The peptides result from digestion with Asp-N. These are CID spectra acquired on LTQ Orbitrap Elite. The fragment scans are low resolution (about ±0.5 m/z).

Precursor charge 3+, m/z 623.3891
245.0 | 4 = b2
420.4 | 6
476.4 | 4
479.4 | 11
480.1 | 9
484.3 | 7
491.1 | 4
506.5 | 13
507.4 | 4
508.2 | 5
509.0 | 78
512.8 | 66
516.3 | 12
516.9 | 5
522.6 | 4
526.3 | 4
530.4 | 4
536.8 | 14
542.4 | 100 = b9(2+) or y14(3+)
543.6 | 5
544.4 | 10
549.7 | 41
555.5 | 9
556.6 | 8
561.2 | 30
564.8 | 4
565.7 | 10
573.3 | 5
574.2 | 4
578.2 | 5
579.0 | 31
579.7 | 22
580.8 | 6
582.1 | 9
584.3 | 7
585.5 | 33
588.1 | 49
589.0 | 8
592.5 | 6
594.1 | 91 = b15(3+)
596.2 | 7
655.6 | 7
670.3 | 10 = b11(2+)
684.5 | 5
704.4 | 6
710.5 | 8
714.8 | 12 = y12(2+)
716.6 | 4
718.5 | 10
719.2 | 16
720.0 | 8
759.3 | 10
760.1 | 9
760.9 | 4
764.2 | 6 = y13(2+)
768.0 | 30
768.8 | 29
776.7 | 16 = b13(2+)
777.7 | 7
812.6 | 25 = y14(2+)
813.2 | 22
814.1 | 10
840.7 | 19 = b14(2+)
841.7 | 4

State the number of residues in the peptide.
16 residues long.

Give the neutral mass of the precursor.
Applying (m/z − 1.00728) × 3 yields 1867.145 Da.

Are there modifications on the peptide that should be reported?
No, none to report.

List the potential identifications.
DEPVKMRKVKKLVKVA
Confidence in the match: confident
Other candidates: nothing close

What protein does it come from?
Heat shock protein homolog pss1 (pss1, O59838), residues 525 to 540.

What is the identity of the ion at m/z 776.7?
Peak m/z 776.7 -> b13(2+): the first 13 residues (DEPVKMRKVKKLV), charge 2+.